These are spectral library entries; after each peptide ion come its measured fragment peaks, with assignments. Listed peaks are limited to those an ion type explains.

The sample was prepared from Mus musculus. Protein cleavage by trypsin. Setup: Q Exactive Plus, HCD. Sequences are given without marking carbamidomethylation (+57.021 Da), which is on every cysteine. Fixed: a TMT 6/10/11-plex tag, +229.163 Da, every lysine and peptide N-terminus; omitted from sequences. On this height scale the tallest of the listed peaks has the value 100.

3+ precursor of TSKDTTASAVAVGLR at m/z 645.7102
112.087 = 5.9 <imm(R-NH3)>, 143.117 = 11.8 <int. AV-CO>, 157.108 = 3.4 <y1-H2O>, 158.092 = 21.7 <y1-NH3>, 171.112 = 9.4 <int. AV>, 175.118 = 68.2 <y1>, 230.169 = 100.0 <tag ion>, 258.143 = 3.6 <int. SAV>
271.175 = 6.4 <y2-NH3>, 303.221 = 6.1 <a1>, 328.196 = 12.8 <y3-NH3>, 331.216 = 12.9 <b1>, 345.222 = 9.6 <y3>, 388.256 = 6.1 <b3^2>, 418.247 = 4.1 <b2>, 427.263 = 5.8 <y4-NH3>
444.291 = 6.9 <y4>, 445.768 = 97.0 <b4^2>, 496.293 = 9.7 <b5^2>, 515.327 = 9.7 <y5>, 546.816 = 15.1 <b6^2>, 582.334 = 16.9 <b7^2>, 614.398 = 12.1 <y6>, 616.845 = 15.4 <b8-H2O^2>
625.850 = 26.3 <b8^2>, 639.707 = 13.1 <p-H2O^3>, 652.362 = 15.5 <b9-H2O^2>, 661.368 = 45.4 <b9^2>, 685.431 = 8.0 <y7>, 710.901 = 36.0 <b10^2>, 746.420 = 29.6 <b11^2>, 759.441 = 4.5 <y13^2>
772.462 = 12.7 <y8>, 795.958 = 5.0 <b12^2>, 802.956 = 14.1 <y14^2>, 824.464 = 6.0 <b13^2>, 843.500 = 13.0 <y9>, 944.548 = 8.8 <y10>, 1045.593 = 30.3 <y11>, 1160.625 = 5.9 <y12>
Match confidence: almost certain